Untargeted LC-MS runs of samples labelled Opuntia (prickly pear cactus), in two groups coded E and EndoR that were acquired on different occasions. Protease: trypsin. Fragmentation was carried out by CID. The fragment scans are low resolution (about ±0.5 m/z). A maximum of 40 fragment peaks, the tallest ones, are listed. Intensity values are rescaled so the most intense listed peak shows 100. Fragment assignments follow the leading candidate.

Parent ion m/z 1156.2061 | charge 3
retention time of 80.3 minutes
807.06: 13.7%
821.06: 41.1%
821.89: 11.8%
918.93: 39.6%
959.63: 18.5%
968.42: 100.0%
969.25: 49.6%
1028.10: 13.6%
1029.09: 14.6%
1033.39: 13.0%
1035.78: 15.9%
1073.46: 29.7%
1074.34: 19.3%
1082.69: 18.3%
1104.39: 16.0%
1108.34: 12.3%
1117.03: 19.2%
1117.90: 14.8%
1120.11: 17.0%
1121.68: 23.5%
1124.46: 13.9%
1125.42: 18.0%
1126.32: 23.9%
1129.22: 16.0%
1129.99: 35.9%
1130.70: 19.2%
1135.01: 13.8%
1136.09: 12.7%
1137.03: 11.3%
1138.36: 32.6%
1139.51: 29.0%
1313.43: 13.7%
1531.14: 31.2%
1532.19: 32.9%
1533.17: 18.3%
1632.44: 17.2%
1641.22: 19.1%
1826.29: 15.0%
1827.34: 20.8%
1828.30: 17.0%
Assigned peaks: y15 (1532.19); y18 +PVV (1827.34); b14 (1641.22); b14 2+ (821.06); b29 2+ (1632.44); y15 M+1 (1533.17); y18 M+1 (1828.30)
Suggested sequence: LSGDDVGELHYQYYPVVPAEVVEQEM(+15.99)AEVGGA (confidence 60%); or anything else (confidence 40%)
Neutral mass: 3465.596 Da